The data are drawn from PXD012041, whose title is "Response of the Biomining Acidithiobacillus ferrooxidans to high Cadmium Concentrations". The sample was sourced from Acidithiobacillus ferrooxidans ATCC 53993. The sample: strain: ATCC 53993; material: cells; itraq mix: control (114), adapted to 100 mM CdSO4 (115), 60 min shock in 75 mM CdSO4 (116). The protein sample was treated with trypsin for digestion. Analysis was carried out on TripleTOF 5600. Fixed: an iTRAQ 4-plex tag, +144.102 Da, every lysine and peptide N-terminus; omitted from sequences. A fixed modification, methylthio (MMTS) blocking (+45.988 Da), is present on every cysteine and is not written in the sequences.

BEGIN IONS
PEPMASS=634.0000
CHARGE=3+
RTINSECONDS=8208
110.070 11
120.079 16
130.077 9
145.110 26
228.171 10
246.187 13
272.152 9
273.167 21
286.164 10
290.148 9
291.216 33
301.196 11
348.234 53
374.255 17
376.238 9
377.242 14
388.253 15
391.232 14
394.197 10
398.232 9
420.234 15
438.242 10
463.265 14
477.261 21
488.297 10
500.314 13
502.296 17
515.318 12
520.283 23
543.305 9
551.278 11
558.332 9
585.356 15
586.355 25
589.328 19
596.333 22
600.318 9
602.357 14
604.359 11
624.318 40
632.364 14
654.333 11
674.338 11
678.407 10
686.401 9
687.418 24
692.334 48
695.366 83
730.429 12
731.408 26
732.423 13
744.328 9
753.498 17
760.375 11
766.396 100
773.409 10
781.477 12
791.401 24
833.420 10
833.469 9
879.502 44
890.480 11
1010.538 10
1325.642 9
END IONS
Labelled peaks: y1 = 291.216, y2 = 348.234, y3 = 463.265, y4 = 520.283, y6 = 692.334, y7 = 791.401, y8 = 890.480, b1 = 273.167, b2 = 420.234, b3 = 477.261, b4 = 624.318, b5 = 695.366, b6 = 766.396, b7 = 879.502, b8 = 1010.538, a4 = 596.333, internal FAA = 290.148, imm F = 120.079, cleaved tag = 145.110
Leading candidate: QFGFAALMVVGDGDGK (prob. 99%)
Modified residues: only the fixed ones
Elemental formula: C80[13C]6H134N20[15N]2O24S
Calculated mass: 1898.9804 Da
Precursor error: -1.2 ppm
Bonds covered: 14 of 15
Taxon: Acidithiobacillus ferrooxidans
Observed mass: 1898.978 Da
Residues whose order the peaks leave open: G11-D12